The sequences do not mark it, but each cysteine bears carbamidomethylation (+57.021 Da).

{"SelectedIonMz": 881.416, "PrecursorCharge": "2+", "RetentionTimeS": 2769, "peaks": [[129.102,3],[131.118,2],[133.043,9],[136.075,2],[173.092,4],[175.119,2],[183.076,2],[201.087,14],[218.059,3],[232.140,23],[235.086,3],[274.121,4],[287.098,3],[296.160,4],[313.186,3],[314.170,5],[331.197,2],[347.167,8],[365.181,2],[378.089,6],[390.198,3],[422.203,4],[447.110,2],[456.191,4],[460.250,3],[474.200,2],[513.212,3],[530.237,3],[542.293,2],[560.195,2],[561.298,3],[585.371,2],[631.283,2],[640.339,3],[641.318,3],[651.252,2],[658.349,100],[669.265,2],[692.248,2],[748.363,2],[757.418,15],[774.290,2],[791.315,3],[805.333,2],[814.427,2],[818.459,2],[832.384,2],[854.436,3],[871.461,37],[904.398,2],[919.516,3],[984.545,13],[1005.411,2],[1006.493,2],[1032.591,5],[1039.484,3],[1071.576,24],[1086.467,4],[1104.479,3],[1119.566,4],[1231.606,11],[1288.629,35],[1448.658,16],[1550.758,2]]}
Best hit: EALCGCSINVPTLDGR
Match confidence: 55%
Next best: EALCGCTVNVPTLDGR (45%)
Precursor neutral mass: 1760.817 Da
Fragment annotation for the first candidate: {"C(cam) immonium": 133.04, "a2": 173.09, "y1": 175.12, "b2-18": 183.08, "b2": 201.09, "internal CG": 218.06, "y2": 232.14, "internal LC": 274.12, "b3-18": 296.16, "b3": 314.17, "y3": 347.17, "internal CGC": 378.09, "b4-18": 456.19, "y4": 460.25, "b4": 474.20, "b5-18": 513.21, "y5": 561.30, "y6-18": 640.34, "y6-17": 641.32, "y6": 658.35, "y7": 757.42, "y8-17": 854.44, "y8": 871.46, "y9": 984.55, "b9": 1005.41, "y10": 1071.58, "b10-18": 1086.47, "b10": 1104.48, "y11": 1231.61, "y12": 1288.63, "y13": 1448.66}
Probably mixed in: RTLTISQCSLADDAAYQCVVGGEK, charge 3, m/z 881.42; its peaks: y4 390.20, b5 585.37, y7 748.36, y9 1039.48

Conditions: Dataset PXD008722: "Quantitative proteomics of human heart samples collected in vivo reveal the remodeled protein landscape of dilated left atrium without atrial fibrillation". The sample originates from Homo sapiens. Sample details: material: right atrium biopsy; clinical group: mitral valve regurgitation; fraction: 2. Digestion was done with trypsin. Run on Q Exactive, fragmented with HCD.